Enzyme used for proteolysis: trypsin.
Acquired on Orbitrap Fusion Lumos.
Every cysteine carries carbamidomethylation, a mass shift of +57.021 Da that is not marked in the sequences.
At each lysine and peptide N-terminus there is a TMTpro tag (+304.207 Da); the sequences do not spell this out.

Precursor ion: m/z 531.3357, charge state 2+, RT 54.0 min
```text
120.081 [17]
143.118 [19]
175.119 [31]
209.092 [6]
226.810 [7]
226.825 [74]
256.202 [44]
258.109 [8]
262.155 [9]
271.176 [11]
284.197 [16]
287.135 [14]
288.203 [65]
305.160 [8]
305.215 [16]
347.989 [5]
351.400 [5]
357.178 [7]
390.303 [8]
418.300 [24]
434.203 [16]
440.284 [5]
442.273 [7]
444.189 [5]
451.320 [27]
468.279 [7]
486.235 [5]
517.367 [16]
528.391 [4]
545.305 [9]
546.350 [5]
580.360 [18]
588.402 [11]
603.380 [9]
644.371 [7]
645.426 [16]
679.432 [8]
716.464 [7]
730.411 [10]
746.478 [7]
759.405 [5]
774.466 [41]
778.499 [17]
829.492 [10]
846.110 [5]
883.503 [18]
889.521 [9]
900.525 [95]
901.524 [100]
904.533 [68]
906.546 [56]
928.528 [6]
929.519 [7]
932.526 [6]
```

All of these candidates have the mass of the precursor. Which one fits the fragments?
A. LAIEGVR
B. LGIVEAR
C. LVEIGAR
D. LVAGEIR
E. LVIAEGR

Answer: D
Match counts for b and y ions: 3 for A, 4 for B, 5 for C, 9 for D and 5 for E.

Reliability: almost certain
Interpreted peaks:
* 175.12 = y_1
* 258.11 = internal AGE
* 271.18 = y_2-NH3
* 288.20 = y_2
* 305.22 = tag ion
* 357.18 = internal VAGE
* 390.30 = a_1
* 418.30 = b_1
* 517.37 = b_2
* 545.31 = y_5
* 588.40 = b_3
* 644.37 = y_6
* 645.43 = b_4
* 774.47 = b_5